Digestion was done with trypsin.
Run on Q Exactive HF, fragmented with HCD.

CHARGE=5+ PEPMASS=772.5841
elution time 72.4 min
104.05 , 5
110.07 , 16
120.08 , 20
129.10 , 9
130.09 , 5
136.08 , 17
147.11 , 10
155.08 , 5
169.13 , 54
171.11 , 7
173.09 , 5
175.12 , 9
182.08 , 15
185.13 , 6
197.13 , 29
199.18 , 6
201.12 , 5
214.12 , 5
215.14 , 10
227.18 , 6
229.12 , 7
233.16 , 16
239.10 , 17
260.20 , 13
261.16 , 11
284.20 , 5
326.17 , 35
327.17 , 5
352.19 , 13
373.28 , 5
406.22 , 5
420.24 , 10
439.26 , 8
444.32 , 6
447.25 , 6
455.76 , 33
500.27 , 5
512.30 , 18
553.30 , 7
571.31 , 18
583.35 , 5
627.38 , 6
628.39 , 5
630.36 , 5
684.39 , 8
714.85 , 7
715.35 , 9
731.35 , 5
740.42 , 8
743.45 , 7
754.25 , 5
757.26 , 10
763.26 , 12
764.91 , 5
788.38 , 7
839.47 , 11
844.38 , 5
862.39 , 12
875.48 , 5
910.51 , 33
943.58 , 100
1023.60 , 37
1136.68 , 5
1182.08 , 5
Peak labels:
- y1, 147.11
- y2, 260.20
- y6, 630.36
- y7, 743.45
- y22+++, 788.38
- b2, 261.16
- b8, 862.39
- b22++, 1182.08
- y1-H2O, 129.10
- y1-NH3, 130.09
- b8-H2O, 844.38
- a2, 233.16
- immonium M, 104.05
- immonium H, 110.07
- immonium F, 120.08
Proposed peptide: FLAETDQGPVPVEITAVEDDHVVVDGN[Deamidated]HMLAGQNLK (confidence 30%); FLAETDQGPVPVEITAVEDDHVVVDGNHMLAGQNLK via the M+1 peak (confidence 15%)
Deamidation and a 13C precursor both add about 1 Da.
Neutral mass: 3857.884 Da